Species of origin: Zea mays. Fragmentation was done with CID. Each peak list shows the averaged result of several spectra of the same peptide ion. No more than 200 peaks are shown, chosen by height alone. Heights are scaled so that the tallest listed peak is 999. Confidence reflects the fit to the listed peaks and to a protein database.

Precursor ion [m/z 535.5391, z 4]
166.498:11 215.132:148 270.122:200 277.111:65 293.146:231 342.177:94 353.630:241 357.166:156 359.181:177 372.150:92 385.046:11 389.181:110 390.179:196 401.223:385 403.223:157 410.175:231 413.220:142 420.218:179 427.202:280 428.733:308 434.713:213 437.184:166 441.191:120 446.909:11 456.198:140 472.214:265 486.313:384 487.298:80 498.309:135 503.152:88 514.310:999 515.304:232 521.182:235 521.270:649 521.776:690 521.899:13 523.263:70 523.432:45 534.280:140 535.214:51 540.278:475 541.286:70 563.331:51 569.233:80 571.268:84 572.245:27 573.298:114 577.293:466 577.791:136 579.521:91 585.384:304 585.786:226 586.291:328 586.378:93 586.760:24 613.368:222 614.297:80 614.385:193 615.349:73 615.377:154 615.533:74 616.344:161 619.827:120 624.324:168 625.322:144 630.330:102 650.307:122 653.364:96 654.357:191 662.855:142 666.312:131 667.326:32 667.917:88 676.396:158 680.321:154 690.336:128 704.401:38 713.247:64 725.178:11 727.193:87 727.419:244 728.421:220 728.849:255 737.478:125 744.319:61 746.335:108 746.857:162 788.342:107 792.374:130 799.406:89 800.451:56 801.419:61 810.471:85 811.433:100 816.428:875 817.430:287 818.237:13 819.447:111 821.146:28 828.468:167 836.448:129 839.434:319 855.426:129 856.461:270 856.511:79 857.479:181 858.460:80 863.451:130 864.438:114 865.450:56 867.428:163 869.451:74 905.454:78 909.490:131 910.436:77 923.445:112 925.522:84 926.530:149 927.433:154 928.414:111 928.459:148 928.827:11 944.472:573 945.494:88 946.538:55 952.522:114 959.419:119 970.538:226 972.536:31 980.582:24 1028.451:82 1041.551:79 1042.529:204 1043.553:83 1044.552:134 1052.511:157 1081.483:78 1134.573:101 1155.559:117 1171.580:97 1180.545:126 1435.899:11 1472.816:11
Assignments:
514.310  b4
816.428  y6
521.776  y8++ iso1
521.270  y8++
944.472  y7
540.278  y4
577.293  y9-NH3++
401.223  b3
486.313  a4
586.291  y9++ iso1
839.434  b7-NH3
428.733  b7++
585.384  a5
817.430  y6 iso1
427.202  y3
856.461  b7
727.419  b6
410.175  y3-NH3
585.786  y9++
613.368  b5
728.421  b6 iso1
420.218  b7-NH3++
828.468  a7
927.433  y7-NH3
577.791  y9-NH3++ iso1
952.522  b8-NH3
389.181  internal-PQY
653.364  y5
586.378  a5 iso1
799.406  y6-NH3
1041.551  y8
615.349  internal-PQYLL
523.263  y4-NH3
541.286  y4 iso1
Peptide matches: {"RPFLVNELEPQYLLHDR": "99%"}
Modifications: none | Elemental formula: C98H151N27O27 | Theoretical neutral mass: 2138.1273 Da | Matched intensity: 46% | Bonds covered: 12 of 16 | Stretches of unproven order: R1-F3, H15-R17